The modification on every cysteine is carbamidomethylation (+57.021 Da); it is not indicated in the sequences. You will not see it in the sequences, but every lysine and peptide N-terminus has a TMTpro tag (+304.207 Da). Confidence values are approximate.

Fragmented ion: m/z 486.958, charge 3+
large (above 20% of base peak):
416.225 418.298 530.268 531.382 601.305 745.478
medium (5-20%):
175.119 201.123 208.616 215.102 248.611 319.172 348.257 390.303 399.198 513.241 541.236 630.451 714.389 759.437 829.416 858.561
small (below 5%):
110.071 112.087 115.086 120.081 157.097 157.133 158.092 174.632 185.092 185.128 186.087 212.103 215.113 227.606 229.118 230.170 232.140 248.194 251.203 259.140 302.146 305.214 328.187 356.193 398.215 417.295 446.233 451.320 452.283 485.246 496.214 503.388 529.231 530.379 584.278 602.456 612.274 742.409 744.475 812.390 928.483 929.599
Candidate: ILVDLANPSGR, near certain
Formula: C58[13C]7H112N16[15N]2O19 | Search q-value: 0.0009 | From protein: Plexin-A1 (Plxna1, A0A8I6AGW9) | Position in protein: 559-569 | Order not fixed by the main ion series: none
Explained peaks: 112.087 [immonium R-NH3] | 157.097 [PS-CO internal] | 157.133 [LA-CO internal] | 158.092 [y(1)-NH3] | 175.119 [y(1)] | 185.092 [PS internal] | 185.128 [LA internal] | 186.087 [AN internal] | 201.123 [DL-CO internal] | 208.616 [y(4)++] | 212.103 [NP internal] | 215.102 [VD internal] | 215.113 [y(2)-NH3] | 229.118 [DL internal] | 232.140 [y(2)] | 302.146 [y(3)-NH3] | 305.214 [tag ion] | 319.172 [y(3)] | 328.187 [LVD internal] | 390.303 [a(1)] | 398.215 [y(4)-H2O] | 399.198 [y(4)-NH3] | 416.225 [y(4)] | 418.298 [b(1)] | 503.388 [a(2)] | 513.241 [y(5)-NH3] | 530.268 [y(5)] | 531.382 [b(2)] | 584.278 [y(6)-NH3] | 601.305 [y(6)] | 602.456 [a(3)] | 630.451 [b(3)] | 714.389 [y(7)] | 745.478 [b(4)] | 812.390 [y(8)-NH3] | 829.416 [y(8)] | 858.561 [b(5)] | 928.483 [y(9)] | 929.599 [b(6)]

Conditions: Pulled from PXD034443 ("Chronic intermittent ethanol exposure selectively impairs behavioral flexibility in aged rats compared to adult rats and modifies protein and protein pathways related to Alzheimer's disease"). This sample is of Rattus norvegicus origin. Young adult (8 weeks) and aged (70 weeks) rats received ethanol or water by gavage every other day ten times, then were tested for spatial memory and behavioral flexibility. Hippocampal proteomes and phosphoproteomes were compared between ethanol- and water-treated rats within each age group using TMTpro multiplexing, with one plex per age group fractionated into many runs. Sample conditions: material: hippocampus; time: aged (70 weeks old at start); tmt mix: ethanol gavage and water gavage rats; fraction: 14. Peptides were generated by digestion with trypsin. What were the spectra measured on? Q Exactive HF.